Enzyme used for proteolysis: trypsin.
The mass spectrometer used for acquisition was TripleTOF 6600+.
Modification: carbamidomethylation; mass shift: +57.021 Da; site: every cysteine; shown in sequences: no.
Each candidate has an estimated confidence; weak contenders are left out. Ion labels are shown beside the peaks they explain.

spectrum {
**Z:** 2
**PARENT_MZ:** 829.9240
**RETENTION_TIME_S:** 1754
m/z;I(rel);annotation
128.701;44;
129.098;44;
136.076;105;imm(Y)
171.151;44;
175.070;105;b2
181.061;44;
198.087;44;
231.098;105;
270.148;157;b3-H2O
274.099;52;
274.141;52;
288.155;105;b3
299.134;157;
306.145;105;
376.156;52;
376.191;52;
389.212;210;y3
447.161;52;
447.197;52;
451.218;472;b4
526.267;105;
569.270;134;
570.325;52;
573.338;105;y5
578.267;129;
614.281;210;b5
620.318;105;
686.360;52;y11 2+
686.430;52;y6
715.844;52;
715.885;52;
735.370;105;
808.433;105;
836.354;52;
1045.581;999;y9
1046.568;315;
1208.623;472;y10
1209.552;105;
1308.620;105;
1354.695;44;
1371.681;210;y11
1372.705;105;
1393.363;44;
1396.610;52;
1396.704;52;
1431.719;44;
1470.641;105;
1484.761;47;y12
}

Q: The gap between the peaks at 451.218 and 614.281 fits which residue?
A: The difference is 163.063, which corresponds to tyrosine (Y), residue mass 163.063.

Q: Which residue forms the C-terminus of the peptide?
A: Lysine, K.

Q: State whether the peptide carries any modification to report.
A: No, nothing to report.

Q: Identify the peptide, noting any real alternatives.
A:
* SSIYYPDFIALNQK	confident

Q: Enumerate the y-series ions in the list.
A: y3, y5, y6, y9, y10, y11 and y12.